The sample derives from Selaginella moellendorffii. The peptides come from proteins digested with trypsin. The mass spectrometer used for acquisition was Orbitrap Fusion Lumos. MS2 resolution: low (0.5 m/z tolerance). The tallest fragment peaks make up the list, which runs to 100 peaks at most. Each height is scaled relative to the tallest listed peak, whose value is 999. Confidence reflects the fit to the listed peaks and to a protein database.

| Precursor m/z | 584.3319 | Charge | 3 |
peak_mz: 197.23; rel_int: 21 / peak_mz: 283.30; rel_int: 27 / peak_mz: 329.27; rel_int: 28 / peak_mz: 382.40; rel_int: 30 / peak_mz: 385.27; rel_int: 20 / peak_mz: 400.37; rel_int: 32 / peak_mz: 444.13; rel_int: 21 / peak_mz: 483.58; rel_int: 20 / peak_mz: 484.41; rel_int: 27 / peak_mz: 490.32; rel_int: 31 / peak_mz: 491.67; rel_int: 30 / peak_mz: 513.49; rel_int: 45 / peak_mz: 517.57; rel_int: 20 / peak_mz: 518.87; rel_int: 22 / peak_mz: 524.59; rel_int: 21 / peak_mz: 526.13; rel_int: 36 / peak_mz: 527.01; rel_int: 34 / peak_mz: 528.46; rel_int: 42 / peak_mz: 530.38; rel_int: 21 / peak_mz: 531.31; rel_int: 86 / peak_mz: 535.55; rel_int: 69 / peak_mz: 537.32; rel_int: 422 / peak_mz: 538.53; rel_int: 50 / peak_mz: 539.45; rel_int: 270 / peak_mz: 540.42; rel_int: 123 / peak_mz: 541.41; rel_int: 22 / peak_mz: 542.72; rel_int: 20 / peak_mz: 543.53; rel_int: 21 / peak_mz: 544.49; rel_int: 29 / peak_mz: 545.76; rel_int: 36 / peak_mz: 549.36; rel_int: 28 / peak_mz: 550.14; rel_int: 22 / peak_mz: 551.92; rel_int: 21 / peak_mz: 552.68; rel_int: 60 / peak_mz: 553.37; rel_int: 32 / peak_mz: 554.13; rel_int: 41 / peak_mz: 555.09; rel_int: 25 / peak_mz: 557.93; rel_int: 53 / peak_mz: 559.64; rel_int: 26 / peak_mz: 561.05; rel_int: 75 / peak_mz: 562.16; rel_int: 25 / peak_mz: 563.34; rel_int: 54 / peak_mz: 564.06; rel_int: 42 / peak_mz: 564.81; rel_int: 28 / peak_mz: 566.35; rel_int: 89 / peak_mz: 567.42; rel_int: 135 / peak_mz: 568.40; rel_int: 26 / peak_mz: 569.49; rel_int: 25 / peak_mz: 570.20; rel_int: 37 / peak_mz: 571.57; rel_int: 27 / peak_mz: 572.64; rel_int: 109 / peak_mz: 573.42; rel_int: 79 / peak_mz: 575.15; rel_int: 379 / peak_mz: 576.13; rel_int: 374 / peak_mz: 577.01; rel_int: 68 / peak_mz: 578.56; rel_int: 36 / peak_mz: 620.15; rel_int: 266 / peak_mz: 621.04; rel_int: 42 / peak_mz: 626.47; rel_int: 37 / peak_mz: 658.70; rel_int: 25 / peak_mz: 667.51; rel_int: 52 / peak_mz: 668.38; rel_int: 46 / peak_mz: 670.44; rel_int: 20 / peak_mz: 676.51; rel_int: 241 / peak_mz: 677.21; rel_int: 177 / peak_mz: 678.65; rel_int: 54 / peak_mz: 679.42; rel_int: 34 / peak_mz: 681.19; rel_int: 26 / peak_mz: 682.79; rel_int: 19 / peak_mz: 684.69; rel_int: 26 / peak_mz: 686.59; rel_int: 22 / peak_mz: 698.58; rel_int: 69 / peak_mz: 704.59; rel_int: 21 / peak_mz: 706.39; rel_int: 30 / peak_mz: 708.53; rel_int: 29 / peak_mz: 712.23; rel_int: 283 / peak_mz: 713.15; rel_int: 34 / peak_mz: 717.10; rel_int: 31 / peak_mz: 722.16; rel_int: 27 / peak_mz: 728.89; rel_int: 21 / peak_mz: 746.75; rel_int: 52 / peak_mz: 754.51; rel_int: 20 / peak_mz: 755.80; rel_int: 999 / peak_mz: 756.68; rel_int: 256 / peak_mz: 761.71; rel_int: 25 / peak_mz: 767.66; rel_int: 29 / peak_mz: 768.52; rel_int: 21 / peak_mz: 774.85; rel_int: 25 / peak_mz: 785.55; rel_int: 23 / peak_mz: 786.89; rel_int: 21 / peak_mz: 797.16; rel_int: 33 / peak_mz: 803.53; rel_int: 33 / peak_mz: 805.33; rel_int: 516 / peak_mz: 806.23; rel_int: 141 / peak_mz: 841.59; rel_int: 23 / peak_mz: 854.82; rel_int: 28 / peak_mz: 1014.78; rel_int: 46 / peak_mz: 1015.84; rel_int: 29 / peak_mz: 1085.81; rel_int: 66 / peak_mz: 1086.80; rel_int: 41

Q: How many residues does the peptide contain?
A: The peptide has 18 residues.

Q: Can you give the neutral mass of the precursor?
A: 1749.974 Da, which is the difference m/z − 1.00728 multiplied by 3.

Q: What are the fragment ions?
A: 785.55: y(7) | 620.15: y(12)(2+) | 676.51: y(13)(2+) | 712.23: y(14)(2+) | 755.80: y(15)(2+) | 805.33: y(16)(2+) | 537.32: y(16)(3+) | 329.27: b(4) | 567.42: y(11)-H2O(2+)

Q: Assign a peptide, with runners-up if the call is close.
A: AAVSALSTAGHNKPSLVK, 99%

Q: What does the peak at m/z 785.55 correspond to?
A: The peak at m/z 785.55 is y(7): the last 7 residues (NKPSLVK), charge 1+.

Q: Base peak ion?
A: It is y(15)(2+) at m/z 755.80: the last 15 residues (SALSTAGHNKPSLVK), charge 2+.

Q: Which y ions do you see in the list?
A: y7, y12, y13, y14, y15 and y16.